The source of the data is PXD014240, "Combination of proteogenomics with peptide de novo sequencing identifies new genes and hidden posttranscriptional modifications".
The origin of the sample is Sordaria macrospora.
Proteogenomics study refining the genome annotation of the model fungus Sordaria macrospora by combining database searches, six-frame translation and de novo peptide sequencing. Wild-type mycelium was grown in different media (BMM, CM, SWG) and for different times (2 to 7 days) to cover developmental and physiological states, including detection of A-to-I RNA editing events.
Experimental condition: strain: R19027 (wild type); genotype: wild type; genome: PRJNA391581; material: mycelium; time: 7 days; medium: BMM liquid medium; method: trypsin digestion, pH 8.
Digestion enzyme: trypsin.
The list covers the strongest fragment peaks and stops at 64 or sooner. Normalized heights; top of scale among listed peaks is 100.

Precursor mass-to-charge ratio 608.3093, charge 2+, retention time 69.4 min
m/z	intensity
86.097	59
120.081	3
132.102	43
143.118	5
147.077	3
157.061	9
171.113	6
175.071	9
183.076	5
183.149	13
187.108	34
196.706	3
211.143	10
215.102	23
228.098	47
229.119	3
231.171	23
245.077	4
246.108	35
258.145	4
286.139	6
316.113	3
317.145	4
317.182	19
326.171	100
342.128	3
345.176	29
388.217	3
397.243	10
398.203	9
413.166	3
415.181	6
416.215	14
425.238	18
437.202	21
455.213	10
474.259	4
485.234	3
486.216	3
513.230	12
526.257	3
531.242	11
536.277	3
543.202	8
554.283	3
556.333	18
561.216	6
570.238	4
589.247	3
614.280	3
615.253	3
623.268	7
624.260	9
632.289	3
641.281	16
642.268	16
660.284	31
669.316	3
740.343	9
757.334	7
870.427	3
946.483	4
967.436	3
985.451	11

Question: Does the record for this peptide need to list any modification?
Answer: No modifications to list.

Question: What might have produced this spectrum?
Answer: SSAVADEPIDVL
Probability correct: 99%

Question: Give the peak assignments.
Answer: 86.097 L/I immonium | 132.102 y1 | 143.118 internal AV-CO | 147.077 a2 | 157.061 b2-H2O | 171.113 internal AV | 175.071 b2 | 183.149 internal PI-CO | 187.108 internal DV-CO | 211.143 internal PI | 215.102 internal DV | 228.098 b3-H2O | 229.119 internal ID | 231.171 y2 | 245.077 internal DE | 246.108 b3 | 258.145 internal SAV | 286.139 internal VAD | 316.113 internal ADE | 317.182 a4 | 326.171 internal PID | 342.128 internal DEP | 345.176 b4 | 388.217 a5 | 398.203 b5-H2O | 413.166 internal ADEP | 415.181 internal VADE | 416.215 b5 | 425.238 internal PIDV | 455.213 internal DEPI | 513.230 b6-H2O | 531.242 b6 | 556.333 y5 | 632.289 a7 | 642.268 b7-H2O | 660.284 b7 | 757.334 b8 | 870.427 b9 | 967.436 b10-H2O | 985.451 b10